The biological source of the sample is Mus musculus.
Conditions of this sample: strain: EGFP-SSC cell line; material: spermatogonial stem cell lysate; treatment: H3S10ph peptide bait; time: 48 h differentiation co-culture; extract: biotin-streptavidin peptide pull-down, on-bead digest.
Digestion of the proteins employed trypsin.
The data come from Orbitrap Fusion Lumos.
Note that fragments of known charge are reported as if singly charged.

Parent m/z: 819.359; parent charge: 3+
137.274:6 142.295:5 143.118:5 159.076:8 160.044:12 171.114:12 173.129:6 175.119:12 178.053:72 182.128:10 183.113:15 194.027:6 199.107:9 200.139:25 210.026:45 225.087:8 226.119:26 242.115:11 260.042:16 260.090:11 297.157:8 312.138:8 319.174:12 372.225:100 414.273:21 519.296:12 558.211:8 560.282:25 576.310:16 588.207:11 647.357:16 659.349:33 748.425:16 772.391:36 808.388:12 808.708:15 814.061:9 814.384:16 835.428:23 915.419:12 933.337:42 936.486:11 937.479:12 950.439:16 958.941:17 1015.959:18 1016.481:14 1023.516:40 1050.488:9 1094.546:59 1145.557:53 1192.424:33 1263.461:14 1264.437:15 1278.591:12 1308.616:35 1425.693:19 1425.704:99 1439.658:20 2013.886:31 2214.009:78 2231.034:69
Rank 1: (cam)-SPSC(cam)SNQDSGDAVASTSTAGFPQK - low
Observed mass: 2455.055 Da
Matched peaks:
242.115,b2
260.090,internal DSG
372.225,y3
519.296,y4
576.310,y5
647.357,y6
835.428,y8
933.337,b8
936.486,y9
1023.516,y10
1094.546,y11
1192.424,b11
1263.461,b12